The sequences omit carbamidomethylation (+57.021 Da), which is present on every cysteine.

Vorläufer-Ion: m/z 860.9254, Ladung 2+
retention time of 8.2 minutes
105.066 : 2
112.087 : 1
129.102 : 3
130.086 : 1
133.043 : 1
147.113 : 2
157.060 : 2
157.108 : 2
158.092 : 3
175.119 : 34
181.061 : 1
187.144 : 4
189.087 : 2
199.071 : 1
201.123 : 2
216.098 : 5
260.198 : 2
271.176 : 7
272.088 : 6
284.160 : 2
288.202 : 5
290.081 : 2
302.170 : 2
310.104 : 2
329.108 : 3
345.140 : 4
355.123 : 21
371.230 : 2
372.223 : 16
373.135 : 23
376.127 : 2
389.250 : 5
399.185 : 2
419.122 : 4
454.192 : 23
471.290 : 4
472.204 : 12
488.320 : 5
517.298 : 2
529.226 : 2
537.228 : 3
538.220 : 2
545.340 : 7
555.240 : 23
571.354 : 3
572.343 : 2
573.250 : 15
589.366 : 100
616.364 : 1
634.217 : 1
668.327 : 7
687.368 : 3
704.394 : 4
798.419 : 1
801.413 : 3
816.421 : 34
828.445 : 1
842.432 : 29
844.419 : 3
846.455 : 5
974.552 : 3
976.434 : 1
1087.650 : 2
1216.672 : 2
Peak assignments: 147.113 -> y1 +K, 260.198 -> y2 +L, 517.298 -> y4 +EQ, 616.364 -> y5 +V, 846.455 -> y7 +TE, 974.552 -> y8 +K, 1087.650 -> y9 +L, 1216.672 -> y10 +E, 216.098 -> b2 +SQ, 376.127 -> b3 +C, 634.217 -> b5 +EE, 976.434 -> b8 +LKT, 129.102 -> y1-H2O, 130.086 -> y1-NH3, 371.230 -> y3-NH3, 828.445 -> y7-H2O, 199.071 -> b2-NH3, 133.043 -> Imm-C(cam)
Best match: SQCEELKTEVEQLK
Reliability: high, 90%
Modifications: only the fixed ones | Formula: C71H121N19O28S | Calculated monoisotopic mass: 1719.8349 Da | Explained intensity: 8% | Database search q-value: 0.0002 | Stretches of unproven order: S1-Q2, E11-Q12

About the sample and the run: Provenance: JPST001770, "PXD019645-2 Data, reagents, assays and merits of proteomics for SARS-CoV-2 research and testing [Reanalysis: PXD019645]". Proteolysis: trypsin. MS instrument: Orbitrap Fusion Lumos.